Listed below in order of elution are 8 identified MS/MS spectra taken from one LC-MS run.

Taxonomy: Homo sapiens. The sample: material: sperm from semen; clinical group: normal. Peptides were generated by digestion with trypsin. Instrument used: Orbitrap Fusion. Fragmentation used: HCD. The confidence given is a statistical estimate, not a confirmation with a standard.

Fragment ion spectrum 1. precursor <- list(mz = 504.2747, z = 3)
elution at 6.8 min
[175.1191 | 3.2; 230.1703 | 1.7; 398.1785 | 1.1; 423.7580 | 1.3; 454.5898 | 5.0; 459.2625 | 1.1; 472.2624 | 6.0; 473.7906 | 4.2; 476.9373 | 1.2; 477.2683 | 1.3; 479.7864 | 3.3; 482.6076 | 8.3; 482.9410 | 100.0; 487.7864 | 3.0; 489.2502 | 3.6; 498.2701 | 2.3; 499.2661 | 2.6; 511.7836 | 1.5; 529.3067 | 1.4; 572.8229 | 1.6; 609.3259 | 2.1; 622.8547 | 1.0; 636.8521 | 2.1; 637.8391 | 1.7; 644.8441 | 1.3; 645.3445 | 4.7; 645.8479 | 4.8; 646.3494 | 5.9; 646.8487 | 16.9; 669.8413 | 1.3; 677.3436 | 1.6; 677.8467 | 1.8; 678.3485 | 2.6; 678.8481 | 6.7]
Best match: [+229.1629]-SGDK[+229.1629]QM[+15.9949]SQR
Estimated confidence: 90%
Calculated mass: 1509.7975 Da
Intensity explained: 58%
Fragment matches: y1 175.1191; y6++ 511.7836; b3 489.2502; b4++ 423.7580; b5++ 487.7864; y6-CH4SO++ 479.7864; p-CH4SO+++ 482.9410; p-H2O+++ 498.2701; whole tag 230.1703

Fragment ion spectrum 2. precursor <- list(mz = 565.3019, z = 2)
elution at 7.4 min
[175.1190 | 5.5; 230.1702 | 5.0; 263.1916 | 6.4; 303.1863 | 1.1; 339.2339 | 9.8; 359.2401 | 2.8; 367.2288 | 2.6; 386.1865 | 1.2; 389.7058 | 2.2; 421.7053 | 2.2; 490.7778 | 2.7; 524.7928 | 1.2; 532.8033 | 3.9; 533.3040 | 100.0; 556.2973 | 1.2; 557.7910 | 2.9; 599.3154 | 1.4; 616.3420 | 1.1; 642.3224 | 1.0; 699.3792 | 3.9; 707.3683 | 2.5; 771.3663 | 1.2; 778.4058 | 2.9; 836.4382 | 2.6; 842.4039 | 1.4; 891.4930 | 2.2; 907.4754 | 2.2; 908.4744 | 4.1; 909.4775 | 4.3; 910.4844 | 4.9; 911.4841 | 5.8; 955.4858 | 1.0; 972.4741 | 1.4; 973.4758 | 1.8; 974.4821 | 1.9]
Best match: [+229.1629]-HM[+15.9949]QEALR
Estimated confidence: 99%
Calculated mass: 1128.5913 Da
Intensity explained: 75%
Fragment matches: y1 175.1190; y3 359.2401; y5 616.3420; b1 367.2288; b3 642.3224; b4 771.3663; b4++ 386.1865; b5 842.4039; b5++ 421.7053; b6 955.4858; y5-NH3 599.3154; y6-CH4SO 699.3792; b4-CH4SO 707.3683; b5-CH4SO 778.4058; b6-CH4SO 891.4930; a1 339.2339; p-CH4SO++ 533.3040; p-H2O++ 556.2973; whole tag 230.1702

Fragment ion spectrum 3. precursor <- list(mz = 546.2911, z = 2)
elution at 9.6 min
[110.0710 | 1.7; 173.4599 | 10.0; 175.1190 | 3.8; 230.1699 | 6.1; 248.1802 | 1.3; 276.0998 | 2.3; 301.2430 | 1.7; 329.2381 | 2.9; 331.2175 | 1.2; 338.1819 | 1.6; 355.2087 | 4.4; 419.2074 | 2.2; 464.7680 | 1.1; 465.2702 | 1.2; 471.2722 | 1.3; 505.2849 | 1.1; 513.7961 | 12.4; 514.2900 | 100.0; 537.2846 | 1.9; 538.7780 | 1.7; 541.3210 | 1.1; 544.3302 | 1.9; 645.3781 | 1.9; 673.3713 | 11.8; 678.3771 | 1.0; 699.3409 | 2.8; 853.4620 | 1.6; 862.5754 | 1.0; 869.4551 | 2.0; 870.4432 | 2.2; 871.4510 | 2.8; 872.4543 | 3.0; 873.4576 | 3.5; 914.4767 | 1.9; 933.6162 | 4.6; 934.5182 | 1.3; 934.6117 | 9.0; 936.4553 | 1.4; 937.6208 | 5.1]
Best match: [+229.1629]-VSQEPM[+15.9949]R
Estimated confidence: 90%
Calculated mass: 1090.5644 Da
Intensity explained: 65%
Fragment matches: y1 175.1190; y3 419.2074; b1 329.2381; b3 544.3302; b4 673.3713; y3-CH4SO 355.2087; y6-CH4SO 699.3409; b6-CH4SO 853.4620; a1 301.2430; a4 645.3781; p-CH4SO++ 514.2900; p-H2O++ 537.2846; whole tag 230.1699

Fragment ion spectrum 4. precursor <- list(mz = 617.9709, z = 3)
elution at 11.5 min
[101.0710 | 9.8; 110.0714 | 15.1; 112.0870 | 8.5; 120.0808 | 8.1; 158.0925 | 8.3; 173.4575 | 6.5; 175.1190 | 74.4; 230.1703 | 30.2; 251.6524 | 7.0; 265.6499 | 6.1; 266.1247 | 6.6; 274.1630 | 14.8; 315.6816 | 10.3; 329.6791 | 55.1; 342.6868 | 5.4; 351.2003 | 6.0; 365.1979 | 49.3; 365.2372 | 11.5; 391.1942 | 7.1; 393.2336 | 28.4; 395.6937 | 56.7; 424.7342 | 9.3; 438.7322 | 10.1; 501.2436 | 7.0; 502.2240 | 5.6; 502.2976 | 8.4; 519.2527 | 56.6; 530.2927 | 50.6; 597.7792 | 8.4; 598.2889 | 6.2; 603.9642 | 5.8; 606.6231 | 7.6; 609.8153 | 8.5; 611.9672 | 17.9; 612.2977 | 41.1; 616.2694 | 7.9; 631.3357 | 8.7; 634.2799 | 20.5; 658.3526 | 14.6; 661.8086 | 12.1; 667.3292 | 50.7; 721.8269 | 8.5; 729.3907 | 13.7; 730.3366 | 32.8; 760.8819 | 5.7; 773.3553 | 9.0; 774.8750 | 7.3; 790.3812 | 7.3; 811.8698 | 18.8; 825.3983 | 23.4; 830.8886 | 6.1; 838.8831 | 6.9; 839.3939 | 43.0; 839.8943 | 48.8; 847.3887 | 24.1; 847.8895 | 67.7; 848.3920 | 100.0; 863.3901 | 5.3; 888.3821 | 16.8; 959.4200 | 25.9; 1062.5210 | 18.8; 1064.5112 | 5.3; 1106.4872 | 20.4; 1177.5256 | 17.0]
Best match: [+229.1629]-YHQAFADRDQSER
Estimated confidence: 99%
Calculated mass: 1850.8863 Da
Intensity explained: 74%
Fragment matches: y1 175.1190; y3 391.1942; y4 519.2527; y5 634.2799; y6 790.3812; y6++ 395.6937; y10++ 597.7792; y11++ 661.8086; y12++ 730.3366; b1 393.2336; b2 530.2927; b2++ 265.6499; b3 658.3526; b3++ 329.6791; b4 729.3907; b4++ 365.1979; b5++ 438.7322; b7 1062.5210; b8++ 609.8153; b9++ 667.3292; b11++ 774.8750; b12++ 839.3939; y1-NH3 158.0925; y4-H2O 501.2436; y4-NH3 502.2240; y5-H2O 616.2694; y6-NH3 773.3553; y7-NH3 888.3821; y8-NH3 959.4200; y9-NH3 1106.4872; y10-NH3 1177.5256; y12-NH3++ 721.8269; b12-NH3++ 830.8886; a1 365.2372; a2 502.2976; p-H2O+++ 611.9672; p-NH3+++ 612.2977; internal HQ 266.1247; Q immonium 101.0710; H immonium 110.0714; R-NH3 immonium 112.0870; F immonium 120.0808; whole tag 230.1703; b12++ 13C 839.8943

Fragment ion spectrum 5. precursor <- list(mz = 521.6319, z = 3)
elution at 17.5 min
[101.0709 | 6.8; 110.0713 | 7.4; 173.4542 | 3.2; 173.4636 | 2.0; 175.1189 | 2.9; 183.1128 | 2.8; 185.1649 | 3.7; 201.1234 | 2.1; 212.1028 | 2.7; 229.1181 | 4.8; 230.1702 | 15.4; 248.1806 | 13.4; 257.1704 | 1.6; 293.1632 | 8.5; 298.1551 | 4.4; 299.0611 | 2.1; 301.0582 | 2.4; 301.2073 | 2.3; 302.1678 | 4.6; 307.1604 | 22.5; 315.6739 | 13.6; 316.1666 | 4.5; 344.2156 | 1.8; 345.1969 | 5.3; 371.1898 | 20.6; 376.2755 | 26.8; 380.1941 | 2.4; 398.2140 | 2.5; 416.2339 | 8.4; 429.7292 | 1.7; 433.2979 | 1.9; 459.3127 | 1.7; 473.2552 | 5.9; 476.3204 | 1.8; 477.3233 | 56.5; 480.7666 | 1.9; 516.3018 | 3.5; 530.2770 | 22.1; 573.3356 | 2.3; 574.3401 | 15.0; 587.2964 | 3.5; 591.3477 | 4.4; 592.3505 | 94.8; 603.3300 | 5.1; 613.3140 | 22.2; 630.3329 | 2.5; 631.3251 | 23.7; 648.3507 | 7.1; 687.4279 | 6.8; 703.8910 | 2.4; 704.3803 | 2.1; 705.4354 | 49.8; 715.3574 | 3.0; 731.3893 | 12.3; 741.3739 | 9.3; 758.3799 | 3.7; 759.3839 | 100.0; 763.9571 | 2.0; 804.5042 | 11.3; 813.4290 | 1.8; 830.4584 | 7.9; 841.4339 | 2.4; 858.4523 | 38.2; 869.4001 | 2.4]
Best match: [+229.1629]-ADGGTQVIDTK[+229.1629]
Estimated confidence: 99%
Calculated mass: 1561.8717 Da
Intensity explained: 75%
Fragment matches: y1 376.2755; y2 477.3233; y3 592.3505; y4 705.4354; y5 804.5042; b1 301.2073; b2 416.2339; b3 473.2552; b4 530.2770; b5 631.3251; b6 759.3839; b7 858.4523; y2-H2O 459.3127; y3-H2O 574.3401; y4-H2O 687.4279; y4-H2O++ 344.2156; b5-H2O 613.3140; b6-H2O 741.3739; a5 603.3300; a6 731.3893; a7 830.4584; internal ID-CO 201.1234; internal ID 229.1181; Q immonium 101.0709; whole tag 230.1702

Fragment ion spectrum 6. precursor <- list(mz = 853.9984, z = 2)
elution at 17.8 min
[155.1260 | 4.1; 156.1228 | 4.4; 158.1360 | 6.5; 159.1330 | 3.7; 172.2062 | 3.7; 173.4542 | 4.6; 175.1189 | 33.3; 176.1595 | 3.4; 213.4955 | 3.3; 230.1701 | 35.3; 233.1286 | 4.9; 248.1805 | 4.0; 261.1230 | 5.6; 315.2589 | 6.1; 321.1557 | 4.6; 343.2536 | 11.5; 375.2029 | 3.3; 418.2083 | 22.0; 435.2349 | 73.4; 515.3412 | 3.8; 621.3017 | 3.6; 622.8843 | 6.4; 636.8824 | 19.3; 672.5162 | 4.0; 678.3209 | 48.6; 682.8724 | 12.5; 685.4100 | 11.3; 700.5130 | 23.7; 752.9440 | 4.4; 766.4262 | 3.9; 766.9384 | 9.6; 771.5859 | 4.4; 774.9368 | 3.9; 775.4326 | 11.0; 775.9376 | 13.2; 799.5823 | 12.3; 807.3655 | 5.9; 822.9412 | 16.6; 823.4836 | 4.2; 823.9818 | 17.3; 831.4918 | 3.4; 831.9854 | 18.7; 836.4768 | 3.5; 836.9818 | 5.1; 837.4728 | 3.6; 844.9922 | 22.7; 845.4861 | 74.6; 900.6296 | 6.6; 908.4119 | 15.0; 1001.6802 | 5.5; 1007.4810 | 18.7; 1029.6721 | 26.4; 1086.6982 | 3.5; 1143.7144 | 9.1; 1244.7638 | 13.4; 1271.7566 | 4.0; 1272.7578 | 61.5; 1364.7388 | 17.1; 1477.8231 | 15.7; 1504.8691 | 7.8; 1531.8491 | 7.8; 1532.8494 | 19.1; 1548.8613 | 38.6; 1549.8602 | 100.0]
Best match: [+229.1629]-LK[+229.1629]VTEGGEPYR
Estimated confidence: 99%
Calculated mass: 1705.9769 Da
Intensity explained: 64%
Fragment matches: y1 175.1189; y3 435.2349; y5 621.3017; y6 678.3209; y7 807.3655; y8 908.4119; y9 1007.4810; y10 1364.7388; y10++ 682.8724; b1 343.2536; b2 700.5130; b3 799.5823; b4 900.6296; b5 1029.6721; b5++ 515.3412; b6 1086.6982; b7 1143.7144; b8 1272.7578; b8++ 636.8824; b9++ 685.4100; b10++ 766.9384; y2-NH3 321.1557; y3-NH3 418.2083; a1 315.2589; a2 672.5162; a3 771.5859; a5 1001.6802; a8 1244.7638; p-H2O++ 844.9922; p-NH3++ 845.4861; internal PY-CO 233.1286; internal PY 261.1230; whole tag 230.1701

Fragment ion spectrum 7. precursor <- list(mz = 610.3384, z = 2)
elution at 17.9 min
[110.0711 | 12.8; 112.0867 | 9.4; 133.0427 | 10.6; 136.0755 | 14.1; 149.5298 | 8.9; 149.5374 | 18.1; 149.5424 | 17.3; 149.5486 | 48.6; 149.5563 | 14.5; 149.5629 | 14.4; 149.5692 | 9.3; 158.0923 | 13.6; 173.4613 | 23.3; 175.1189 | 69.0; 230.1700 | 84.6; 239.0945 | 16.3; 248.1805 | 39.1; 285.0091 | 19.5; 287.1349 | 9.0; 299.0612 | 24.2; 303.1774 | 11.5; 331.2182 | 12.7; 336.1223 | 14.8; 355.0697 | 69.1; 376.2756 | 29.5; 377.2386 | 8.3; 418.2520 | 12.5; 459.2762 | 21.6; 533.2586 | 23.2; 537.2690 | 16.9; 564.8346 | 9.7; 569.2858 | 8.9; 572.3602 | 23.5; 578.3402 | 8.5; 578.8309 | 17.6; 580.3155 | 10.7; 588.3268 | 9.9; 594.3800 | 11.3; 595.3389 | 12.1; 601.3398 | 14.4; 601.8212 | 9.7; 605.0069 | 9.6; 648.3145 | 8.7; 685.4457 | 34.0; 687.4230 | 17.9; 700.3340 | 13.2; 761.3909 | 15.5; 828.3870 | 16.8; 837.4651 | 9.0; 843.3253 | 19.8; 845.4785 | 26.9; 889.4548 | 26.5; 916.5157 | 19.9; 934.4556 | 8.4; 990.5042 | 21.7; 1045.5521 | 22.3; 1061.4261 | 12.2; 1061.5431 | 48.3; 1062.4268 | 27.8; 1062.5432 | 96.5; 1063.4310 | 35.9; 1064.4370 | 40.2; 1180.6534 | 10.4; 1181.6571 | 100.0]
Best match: [+229.1629]-TQILC[+57.0215]AER
Estimated confidence: 99%
Calculated mass: 1218.6593 Da
Intensity explained: 28%
Fragment matches: y1 175.1189; y5 648.3145; y6 761.3909; y7 889.4548; b1 331.2182; b2 459.2762; b3 572.3602; b4 685.4457; b5 845.4785; b6 916.5157; b7 1045.5521; y1-NH3 158.0923; y2-NH3 287.1349; p-NH3++ 601.8212; R-NH3 immonium 112.0867; C(cam) immonium 133.0427; whole tag 230.1700

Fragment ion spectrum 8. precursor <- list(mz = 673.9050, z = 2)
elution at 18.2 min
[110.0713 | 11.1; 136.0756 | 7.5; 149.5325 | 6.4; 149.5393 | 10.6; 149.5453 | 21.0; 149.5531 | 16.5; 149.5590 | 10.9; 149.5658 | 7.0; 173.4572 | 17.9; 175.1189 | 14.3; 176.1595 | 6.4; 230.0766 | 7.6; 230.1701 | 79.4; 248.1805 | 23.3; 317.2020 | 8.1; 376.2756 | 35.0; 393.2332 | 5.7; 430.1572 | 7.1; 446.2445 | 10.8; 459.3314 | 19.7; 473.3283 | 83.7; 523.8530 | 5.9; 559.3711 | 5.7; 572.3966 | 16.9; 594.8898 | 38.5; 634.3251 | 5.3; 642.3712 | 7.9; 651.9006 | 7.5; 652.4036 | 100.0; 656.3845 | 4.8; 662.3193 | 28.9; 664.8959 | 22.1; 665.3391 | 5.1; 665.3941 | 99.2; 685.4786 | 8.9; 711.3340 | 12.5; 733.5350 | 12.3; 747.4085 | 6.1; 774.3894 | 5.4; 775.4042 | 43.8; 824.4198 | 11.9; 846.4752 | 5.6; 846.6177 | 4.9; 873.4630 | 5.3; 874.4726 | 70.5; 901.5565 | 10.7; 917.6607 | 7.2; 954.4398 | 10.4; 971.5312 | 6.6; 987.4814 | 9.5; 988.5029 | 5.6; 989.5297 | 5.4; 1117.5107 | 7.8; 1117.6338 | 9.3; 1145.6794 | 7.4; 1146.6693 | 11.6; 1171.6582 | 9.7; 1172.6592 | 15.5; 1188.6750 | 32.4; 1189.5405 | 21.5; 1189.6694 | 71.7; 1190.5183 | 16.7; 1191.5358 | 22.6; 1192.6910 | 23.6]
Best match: [+229.1629]-SESEIVPK[+229.1629]
Estimated confidence: 90%
Calculated mass: 1345.7859 Da
Intensity explained: 35%
Fragment matches: y1 376.2756; y2 473.3283; y3 572.3966; y4 685.4786; y6 901.5565; b1 317.2020; b2 446.2445; b4 662.3193; b5 775.4042; b6 874.4726; b7 971.5312; a4 634.3251; a5 747.4085; a6 846.4752; p-H2O++ 664.8959; whole tag 230.1701